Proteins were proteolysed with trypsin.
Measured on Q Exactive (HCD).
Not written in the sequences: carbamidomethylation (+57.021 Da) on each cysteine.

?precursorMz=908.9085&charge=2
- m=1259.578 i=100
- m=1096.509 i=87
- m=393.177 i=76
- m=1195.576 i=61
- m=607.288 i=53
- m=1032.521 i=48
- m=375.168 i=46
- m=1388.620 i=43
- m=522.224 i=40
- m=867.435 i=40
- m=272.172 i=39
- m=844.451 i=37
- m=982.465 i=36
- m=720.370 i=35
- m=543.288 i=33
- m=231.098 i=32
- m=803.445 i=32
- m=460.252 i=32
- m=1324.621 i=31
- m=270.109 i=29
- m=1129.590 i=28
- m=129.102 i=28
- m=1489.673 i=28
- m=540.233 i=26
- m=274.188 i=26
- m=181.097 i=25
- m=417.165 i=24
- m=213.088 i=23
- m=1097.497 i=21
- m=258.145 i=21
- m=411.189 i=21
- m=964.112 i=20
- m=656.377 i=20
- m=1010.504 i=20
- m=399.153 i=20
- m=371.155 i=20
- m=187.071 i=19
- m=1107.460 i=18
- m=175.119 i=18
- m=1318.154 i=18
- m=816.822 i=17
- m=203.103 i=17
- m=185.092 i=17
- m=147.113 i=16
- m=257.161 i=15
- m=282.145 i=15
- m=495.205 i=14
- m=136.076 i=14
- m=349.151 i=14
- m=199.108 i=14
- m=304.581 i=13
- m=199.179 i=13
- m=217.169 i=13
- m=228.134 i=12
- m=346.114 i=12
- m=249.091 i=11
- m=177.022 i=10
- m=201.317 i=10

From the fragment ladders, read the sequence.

Charge 2+ and m/z 908.9085 put the neutral mass of the precursor at 1815.802 Da.

Here is the y series, read from the C-terminus and starting from water plus a proton (19.018):
y1 175.119: +156.101 = R
y2 274.188: +99.069 = V
y ion 460.252: +186.064 = a gap that may be W, or A + D, or E + G (this step gives no order)
y ion 607.288: +147.036 = M(+15.99)
y ion 720.370: +113.082 = L/I
y ion 867.435: +147.065 = F
y ion 982.465: +115.030 = D
y ion 1096.509: +114.044 = N
y ion 1259.578: +163.069 = Y
y ion 1388.620: +129.042 = E
y ion 1489.673: +101.053 = T
Step from the final y ion to the whole peptide (MH+): 327.14 = an unassigned stretch

Together the steps give [327.14]TEYNDFLM[+15.9949][186.064]VR, with each open stretch written as its mass. L = Leu or Ile.

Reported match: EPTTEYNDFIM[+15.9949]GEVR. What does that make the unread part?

327.14 = EPT (calculated 327.143)
186.064 = GE (calculated 186.064)
Calculated mass 1815.799 Da; observed 1815.802 Da.

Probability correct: 98%
Annotated peaks: 1259.58 -> y10; 1096.51 -> y9; 1195.58 -> y10-CH4SO; 607.29 -> y5; 1388.62 -> y11; 867.44 -> y7; 982.47 -> y8; 720.37 -> y6; 543.29 -> y5-CH4SO; 803.45 -> y7-CH4SO; 460.25 -> y4; 1324.62 -> y11-CH4SO; 1489.67 -> y12; 540.23 -> b5-H2O; 274.19 -> y2; 411.19 -> b4-H2O; 656.38 -> y6-CH4SO; 175.12 -> y1; 257.16 -> y2-NH3; 136.08 -> imm(Y); 199.11 -> a2